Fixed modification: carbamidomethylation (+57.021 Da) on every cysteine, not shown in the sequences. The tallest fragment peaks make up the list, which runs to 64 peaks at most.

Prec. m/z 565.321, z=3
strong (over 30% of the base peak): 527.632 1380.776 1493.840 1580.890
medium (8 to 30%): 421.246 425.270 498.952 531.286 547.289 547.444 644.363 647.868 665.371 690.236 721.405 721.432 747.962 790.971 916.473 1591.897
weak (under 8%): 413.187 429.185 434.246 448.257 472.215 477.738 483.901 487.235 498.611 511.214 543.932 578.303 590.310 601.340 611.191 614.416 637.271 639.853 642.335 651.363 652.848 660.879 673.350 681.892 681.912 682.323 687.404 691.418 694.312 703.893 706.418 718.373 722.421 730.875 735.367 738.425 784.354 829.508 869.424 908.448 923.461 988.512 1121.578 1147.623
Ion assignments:
721.432 y6
425.270 y7^2+ +K
1380.776 y12
1493.840 y13 +I
1580.890 y14 +S
527.632 y14^3+
644.363 b6
1147.623 y10-H2O
681.892 y12-H2O^2+
738.425 y13-H2O^2+
Putative IDs:
1) LSISKDNSKSQVFLK: 90%
Monoisotopic mass: 1692.9410 Da; Intensity explained: 40%; Backbone bonds with an ion: 6 of 14; Neutral mass: 1692.941 Da; Stretches of unproven order: S4-D6, N7-S8, S10-K15

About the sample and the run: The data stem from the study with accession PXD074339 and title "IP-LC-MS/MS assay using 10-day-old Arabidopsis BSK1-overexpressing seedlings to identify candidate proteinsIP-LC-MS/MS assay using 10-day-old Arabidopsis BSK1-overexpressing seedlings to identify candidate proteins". Material from Arabidopsis thaliana was analysed. Recorded for this sample: material: seedlings; time: 10 days; extract: anti-GFP immunoprecipitation. Enzymatic digestion was performed using trypsin. Acquisition details: instrument timsTOF Pro, fragmentation CID.